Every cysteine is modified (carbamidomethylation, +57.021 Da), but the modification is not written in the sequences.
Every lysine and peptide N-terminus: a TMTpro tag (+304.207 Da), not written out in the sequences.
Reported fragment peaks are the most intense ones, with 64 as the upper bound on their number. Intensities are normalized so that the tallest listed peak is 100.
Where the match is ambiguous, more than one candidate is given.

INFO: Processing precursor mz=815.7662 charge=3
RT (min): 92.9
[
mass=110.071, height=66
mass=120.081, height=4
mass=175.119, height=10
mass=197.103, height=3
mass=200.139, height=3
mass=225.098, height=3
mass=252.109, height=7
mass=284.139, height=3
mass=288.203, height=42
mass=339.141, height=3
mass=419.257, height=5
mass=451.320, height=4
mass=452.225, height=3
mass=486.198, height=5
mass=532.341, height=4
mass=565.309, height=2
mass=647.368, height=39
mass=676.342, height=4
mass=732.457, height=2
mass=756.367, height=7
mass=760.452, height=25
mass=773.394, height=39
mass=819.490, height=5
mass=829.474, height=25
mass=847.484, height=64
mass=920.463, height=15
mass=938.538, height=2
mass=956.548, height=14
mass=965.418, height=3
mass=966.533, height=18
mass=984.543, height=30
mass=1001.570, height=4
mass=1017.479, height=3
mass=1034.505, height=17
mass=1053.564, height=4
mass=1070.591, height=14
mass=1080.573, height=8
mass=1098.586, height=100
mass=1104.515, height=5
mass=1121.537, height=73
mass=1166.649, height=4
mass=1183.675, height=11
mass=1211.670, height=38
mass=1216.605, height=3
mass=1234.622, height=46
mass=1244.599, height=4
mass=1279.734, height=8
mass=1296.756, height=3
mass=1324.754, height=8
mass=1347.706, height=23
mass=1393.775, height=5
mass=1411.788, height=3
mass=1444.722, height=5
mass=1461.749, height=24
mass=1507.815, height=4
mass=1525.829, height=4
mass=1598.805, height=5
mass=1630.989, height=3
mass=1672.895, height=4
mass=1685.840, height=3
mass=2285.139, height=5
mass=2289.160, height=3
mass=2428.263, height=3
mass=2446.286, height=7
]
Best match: NLDLSHNLISNFPWSDLR
Estimated probability: 99%
Other possibilities: none found
Mods: only the fixed ones; Elemental formula: C104[13C]7H170N28[15N]2O32; Theoretical neutral mass: 2444.2773 Da; Share of listed intensity explained: 94%; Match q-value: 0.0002; Species: Rattus norvegicus; Observed mass: 2444.277 Da
Assignments:
[
mass=110.071, height=66 "imm. H"
mass=120.081, height=4 "imm. F"
mass=175.119, height=10 "y1"
mass=197.103, height=3 "SH-CO internal"
mass=200.139, height=3 "none"
mass=225.098, height=3 "SH internal"
mass=252.109, height=7 "HN internal"
mass=284.139, height=3 "PW internal"
mass=288.203, height=42 "y2"
mass=339.141, height=3 "SHN internal"
mass=419.257, height=5 "b1"
mass=451.320, height=4 "none"
mass=452.225, height=3 "y7-NH3 2+"
mass=486.198, height=5 "PWSD internal"
mass=532.341, height=4 "b2"
mass=565.309, height=2 "none"
mass=647.368, height=39 "b3"
mass=676.342, height=4 "y5"
mass=732.457, height=2 "a4"
mass=756.367, height=7 "y6-NH3"
mass=760.452, height=25 "b4"
mass=773.394, height=39 "y6"
mass=819.490, height=5 "a5"
mass=829.474, height=25 "b5-H2O"
mass=847.484, height=64 "b5"
mass=920.463, height=15 "y7"
mass=938.538, height=2 "none"
mass=956.548, height=14 "a6"
mass=965.418, height=3 "none"
mass=966.533, height=18 "b6-H2O"
mass=984.543, height=30 "b6"
mass=1001.570, height=4 "none"
mass=1017.479, height=3 "y8-NH3"
mass=1034.505, height=17 "y8"
mass=1053.564, height=4 "none"
mass=1070.591, height=14 "a7"
mass=1080.573, height=8 "b7-H2O"
mass=1098.586, height=100 "b7"
mass=1104.515, height=5 "y9-NH3"
mass=1121.537, height=73 "y9"
mass=1166.649, height=4 "none"
mass=1183.675, height=11 "a8"
mass=1211.670, height=38 "b8"
mass=1216.605, height=3 "y10-H2O"
mass=1234.622, height=46 "y10"
mass=1244.599, height=4 "none"
mass=1279.734, height=8 "none"
mass=1296.756, height=3 "a9"
mass=1324.754, height=8 "b9"
mass=1347.706, height=23 "y11"
mass=1393.775, height=5 "b10-H2O"
mass=1411.788, height=3 "b10"
mass=1444.722, height=5 "y12-NH3"
mass=1461.749, height=24 "y12"
mass=1507.815, height=4 "b11-H2O"
mass=1525.829, height=4 "b11"
mass=1598.805, height=5 "y13"
mass=1630.989, height=3 "none"
mass=1672.895, height=4 "b12"
mass=1685.840, height=3 "y14"
mass=2285.139, height=5 "none"
mass=2289.160, height=3 "none"
mass=2428.263, height=3 "none"
mass=2446.286, height=7 "none"
]

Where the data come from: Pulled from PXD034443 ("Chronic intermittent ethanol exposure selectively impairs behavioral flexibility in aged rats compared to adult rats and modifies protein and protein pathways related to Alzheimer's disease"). Sample organism: Rattus norvegicus. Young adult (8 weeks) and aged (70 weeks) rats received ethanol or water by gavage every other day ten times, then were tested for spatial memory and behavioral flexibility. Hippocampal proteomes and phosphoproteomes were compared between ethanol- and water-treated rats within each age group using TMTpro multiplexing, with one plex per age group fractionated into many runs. The protease used was trypsin. The mass spectrometer was Q Exactive HF.